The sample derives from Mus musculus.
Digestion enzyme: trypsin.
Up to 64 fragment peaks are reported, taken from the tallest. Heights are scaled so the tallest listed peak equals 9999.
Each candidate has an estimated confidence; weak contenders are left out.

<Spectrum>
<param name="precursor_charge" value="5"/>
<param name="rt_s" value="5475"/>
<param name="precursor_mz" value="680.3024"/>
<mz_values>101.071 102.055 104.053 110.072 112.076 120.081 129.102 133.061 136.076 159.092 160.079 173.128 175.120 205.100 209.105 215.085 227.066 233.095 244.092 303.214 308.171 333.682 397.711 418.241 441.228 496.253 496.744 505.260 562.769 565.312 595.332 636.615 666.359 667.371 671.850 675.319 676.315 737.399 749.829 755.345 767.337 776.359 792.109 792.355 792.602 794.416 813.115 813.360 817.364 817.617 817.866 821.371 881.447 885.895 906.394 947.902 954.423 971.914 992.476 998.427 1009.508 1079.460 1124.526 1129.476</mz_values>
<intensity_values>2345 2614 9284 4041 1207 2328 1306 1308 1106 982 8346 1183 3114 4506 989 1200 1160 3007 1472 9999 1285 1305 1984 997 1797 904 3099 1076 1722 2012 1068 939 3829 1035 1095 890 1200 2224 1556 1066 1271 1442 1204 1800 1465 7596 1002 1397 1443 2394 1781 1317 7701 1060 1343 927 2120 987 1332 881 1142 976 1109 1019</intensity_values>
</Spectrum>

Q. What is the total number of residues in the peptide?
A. 29 residues.

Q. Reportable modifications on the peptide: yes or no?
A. Modified: yes (oxidation on M6).

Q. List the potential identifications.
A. MTVAHM[+15.9949]WFDNQIHEADTTEDQSGATFDKR, probability 0.98

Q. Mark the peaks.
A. {"imm Q": 101.071, "imm E": 102.055, "imm M": 104.053, "imm H": 110.072, "imm F": 120.081, "imm W": 159.092, "y1": 175.120, "a2": 205.100, "AH internal": 209.105, "b2-H2O": 215.085, "b2": 233.095, "DQ internal": 244.092, "y2": 303.214, "VAH internal": 308.171, "y5^2+": 333.682, "y7^2+": 397.711, "y3": 418.241, "y8^2+": 441.228, "y9-H2O^2+": 496.253, "y9-NH3^2+": 496.744, "y9^2+": 505.260, "y10^2+": 562.769, "y4": 565.312, "y17^3+": 636.615, "y5": 666.359, "y6": 737.399, "y7": 794.416, "y15^2+": 821.371, "y8": 881.447, "y16^2+": 885.895, "y17^2+": 954.423, "b16^2+": 971.914, "y9-NH3": 992.476, "y9": 1009.508, "y10": 1124.526}